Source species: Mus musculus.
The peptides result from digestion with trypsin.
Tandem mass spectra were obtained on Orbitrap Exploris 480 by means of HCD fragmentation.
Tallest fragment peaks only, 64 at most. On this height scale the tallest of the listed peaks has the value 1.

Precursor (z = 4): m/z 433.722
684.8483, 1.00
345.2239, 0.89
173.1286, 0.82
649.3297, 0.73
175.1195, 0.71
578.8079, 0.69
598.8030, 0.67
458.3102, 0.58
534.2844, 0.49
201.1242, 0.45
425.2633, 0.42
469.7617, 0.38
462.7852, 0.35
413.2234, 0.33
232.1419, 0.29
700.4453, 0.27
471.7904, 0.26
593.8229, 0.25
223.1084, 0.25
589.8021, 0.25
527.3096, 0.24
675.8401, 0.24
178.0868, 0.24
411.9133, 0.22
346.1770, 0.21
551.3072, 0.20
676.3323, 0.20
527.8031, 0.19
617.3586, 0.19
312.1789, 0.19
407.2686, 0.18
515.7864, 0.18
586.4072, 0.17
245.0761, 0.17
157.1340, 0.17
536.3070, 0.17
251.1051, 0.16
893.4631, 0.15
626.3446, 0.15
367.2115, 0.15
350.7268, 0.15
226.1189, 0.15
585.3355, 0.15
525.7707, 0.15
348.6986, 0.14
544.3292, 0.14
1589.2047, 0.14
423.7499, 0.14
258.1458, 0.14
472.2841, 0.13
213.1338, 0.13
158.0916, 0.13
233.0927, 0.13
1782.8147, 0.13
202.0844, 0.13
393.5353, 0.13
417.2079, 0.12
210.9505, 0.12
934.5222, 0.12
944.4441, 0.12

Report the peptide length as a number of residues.
Number of residues: 14.

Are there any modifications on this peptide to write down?
No modification to report.

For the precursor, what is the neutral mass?
A neutral mass of 1730.859 Da follows from (m/z − 1.00728) × 4.

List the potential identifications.
* YSLATEEIERDLHR [0.99]

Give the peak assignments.
175.1195 y1 +R, 312.1789 y2 +H, 425.2633 y3 +L, 213.1338 y3++, 348.6986 y5++ +RD, 413.2234 y6++ +E, 469.7617 y7++ +I, 534.2844 y8++ +E, 598.8030 y9++ +E, 649.3297 y10++ +T, 684.8483 y11++ +A, 251.1051 b2 +YS, 158.0916 y1-NH3, 525.7707 y8-NH3++, 589.8021 y9-H2O++, 675.8401 y11-H2O++, 676.3323 y11-NH3++, 233.0927 b2-H2O, 346.1770 b3-H2O, 223.1084 a2, 173.1286 int(SL-CO), 201.1242 int(SL)
Looks chimeric with: NDEELNKLLGR (3+), giving 232.1419 y2, 345.2239 y3, 458.3102 y4, 586.4072 y5, 700.4453 y6